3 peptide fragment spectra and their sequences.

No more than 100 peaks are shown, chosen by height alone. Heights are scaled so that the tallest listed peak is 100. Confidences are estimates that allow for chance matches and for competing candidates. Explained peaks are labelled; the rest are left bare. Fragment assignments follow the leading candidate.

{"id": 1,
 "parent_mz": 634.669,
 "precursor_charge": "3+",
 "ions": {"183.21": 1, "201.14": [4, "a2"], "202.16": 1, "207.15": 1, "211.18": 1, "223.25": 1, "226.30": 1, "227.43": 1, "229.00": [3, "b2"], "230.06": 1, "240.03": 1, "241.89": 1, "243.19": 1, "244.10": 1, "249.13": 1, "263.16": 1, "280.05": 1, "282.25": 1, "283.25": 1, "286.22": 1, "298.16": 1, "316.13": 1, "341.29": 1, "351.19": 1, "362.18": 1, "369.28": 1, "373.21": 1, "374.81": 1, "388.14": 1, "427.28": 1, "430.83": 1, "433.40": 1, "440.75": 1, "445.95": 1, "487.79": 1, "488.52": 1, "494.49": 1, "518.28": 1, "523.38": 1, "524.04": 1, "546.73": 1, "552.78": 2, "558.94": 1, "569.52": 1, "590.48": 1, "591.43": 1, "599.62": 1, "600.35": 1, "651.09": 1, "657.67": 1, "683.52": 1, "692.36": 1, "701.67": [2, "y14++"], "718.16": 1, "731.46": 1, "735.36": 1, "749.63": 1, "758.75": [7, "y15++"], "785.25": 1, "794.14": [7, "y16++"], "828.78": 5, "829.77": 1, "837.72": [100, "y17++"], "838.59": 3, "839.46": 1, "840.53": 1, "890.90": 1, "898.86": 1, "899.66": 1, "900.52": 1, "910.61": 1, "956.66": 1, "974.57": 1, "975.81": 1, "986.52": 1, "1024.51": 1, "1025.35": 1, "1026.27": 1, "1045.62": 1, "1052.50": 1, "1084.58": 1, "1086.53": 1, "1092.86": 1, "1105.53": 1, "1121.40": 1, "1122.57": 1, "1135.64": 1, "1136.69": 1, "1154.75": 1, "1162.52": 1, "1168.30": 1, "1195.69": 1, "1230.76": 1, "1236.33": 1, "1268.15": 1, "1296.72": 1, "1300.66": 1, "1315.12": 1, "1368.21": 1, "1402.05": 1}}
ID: DISANTAAIADKGQLAQSK (90%)
Bond coverage: 4 of 18 | Protein: Methyl-accepting chemotaxis protein TlpC (tlpC, P39209) | Taxon: Bacillus subtilis | Observed mass: 1900.985 Da | Residues the ladder does not order: D1-I2, T6-K19

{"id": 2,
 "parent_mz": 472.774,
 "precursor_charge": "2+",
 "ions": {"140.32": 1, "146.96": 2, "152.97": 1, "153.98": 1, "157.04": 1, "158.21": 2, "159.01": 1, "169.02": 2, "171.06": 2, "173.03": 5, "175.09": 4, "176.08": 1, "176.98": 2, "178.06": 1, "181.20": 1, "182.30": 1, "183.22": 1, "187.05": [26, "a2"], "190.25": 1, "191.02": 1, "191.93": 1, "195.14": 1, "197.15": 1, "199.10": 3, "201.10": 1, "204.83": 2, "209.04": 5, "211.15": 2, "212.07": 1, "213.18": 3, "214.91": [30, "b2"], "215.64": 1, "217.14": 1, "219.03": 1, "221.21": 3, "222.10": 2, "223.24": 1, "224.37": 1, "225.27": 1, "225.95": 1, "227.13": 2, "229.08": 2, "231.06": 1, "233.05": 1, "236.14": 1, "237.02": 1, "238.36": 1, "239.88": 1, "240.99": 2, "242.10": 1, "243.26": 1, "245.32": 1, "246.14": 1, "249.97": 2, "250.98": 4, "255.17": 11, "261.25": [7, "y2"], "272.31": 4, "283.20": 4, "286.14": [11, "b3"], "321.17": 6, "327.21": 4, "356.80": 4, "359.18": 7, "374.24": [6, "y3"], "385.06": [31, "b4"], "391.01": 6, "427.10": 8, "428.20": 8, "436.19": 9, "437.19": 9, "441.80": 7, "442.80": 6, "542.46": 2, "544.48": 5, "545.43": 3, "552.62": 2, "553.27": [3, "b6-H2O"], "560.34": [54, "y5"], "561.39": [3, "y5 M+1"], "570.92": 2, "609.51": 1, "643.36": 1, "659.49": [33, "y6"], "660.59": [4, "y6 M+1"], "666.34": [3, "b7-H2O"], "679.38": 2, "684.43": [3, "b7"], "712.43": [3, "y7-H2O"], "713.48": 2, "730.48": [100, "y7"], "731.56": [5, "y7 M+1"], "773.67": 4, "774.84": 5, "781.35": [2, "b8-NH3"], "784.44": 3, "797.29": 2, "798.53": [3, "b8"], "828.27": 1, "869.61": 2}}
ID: DVAVSVLNK (99%)
Bond coverage: 6 of 8 | Protein: Uncharacterized protein YtfP (ytfP, Q795R8) | Taxon: Bacillus subtilis | Observed mass: 943.533 Da | Residues the ladder does not order: D1-V2, S5-V6

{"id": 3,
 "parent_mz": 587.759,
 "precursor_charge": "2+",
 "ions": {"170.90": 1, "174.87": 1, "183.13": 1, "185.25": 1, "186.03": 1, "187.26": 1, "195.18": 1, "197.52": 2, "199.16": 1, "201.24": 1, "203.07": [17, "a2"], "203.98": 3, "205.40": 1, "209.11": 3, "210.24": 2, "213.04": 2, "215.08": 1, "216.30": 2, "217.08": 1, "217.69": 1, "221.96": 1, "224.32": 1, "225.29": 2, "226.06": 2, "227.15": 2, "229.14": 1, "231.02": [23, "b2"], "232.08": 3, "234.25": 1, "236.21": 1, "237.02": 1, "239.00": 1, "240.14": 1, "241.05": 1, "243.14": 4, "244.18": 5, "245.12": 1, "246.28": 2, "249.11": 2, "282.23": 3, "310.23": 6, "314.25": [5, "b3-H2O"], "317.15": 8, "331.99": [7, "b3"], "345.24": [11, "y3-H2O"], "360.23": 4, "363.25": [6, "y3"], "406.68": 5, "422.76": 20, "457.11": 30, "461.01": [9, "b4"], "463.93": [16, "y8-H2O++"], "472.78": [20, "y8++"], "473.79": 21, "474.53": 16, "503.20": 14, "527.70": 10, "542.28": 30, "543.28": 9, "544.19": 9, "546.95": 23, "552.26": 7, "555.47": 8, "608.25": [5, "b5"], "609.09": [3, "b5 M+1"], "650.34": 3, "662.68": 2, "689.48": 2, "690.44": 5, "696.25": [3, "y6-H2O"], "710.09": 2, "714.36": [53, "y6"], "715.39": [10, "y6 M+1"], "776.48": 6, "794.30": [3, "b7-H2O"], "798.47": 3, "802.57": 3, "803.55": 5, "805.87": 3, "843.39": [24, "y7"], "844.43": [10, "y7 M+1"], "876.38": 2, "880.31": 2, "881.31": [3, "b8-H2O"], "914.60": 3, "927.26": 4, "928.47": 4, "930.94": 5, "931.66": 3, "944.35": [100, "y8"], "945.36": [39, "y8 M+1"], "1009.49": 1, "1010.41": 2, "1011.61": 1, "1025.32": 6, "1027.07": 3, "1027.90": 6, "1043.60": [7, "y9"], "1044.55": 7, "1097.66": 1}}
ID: MVTEFGM(ox)SEK (99%)
Bond coverage: 6 of 9 | Protein: ATP-dependent zinc metalloprotease FtsH (ftsH, P37476) | Taxon: Bacillus subtilis | Observed mass: 1173.503 Da | Residues the ladder does not order: G6-M7, S8-K10

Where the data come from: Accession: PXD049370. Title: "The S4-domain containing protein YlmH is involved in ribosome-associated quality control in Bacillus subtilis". The sample derives from Bacillus subtilis subsp. subtilis str. 168. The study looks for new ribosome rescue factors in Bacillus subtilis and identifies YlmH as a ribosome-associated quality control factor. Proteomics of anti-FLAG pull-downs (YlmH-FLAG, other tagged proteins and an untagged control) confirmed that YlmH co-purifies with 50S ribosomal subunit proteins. Enzymatic digestion was performed using trypsin. The spectra were recorded on Q Exactive Plus. Fragment m/z values are accurate only to about 0.5.